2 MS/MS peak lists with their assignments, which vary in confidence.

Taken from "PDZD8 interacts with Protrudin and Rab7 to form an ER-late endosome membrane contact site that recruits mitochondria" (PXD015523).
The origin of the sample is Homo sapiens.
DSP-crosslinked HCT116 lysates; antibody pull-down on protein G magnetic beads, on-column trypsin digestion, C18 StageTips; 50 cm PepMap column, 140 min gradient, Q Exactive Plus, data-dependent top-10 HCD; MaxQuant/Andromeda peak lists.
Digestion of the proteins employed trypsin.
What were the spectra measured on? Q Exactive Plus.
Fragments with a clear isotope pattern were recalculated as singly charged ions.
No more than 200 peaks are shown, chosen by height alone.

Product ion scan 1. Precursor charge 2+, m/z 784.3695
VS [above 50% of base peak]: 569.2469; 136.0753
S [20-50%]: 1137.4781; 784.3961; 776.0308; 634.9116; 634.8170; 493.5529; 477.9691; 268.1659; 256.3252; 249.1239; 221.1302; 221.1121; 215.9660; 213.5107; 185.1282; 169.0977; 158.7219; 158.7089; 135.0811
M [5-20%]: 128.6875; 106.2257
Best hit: none found

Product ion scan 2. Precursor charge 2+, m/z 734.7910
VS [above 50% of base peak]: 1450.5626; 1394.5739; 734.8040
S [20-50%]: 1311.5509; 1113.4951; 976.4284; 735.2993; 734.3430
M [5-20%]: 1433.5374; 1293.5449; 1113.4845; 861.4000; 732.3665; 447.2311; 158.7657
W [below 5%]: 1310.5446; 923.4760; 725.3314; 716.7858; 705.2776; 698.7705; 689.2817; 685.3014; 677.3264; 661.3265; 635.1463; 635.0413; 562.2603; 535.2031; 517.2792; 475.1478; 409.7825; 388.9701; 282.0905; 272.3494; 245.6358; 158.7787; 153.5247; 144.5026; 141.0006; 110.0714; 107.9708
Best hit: [+42.0106]-MGDEM[+15.9949]DAM[+15.9949]IPER
Probability correct: 90%
Modified residues: acetylation on the N-terminus, oxidation on M5 and oxidation on M8
Elemental formula: C57H93N15O24S3
Theoretical neutral mass: 1467.5680 Da
Explained intensity: 7%
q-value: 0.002
Taxon: Homo sapiens
Residues the ladder does not order: M1-E4, M5-D6, M8-R12
Marked peaks: 976.43: y8-H2O | 732.37: y6 | 661.33: y5 | 475.15: b4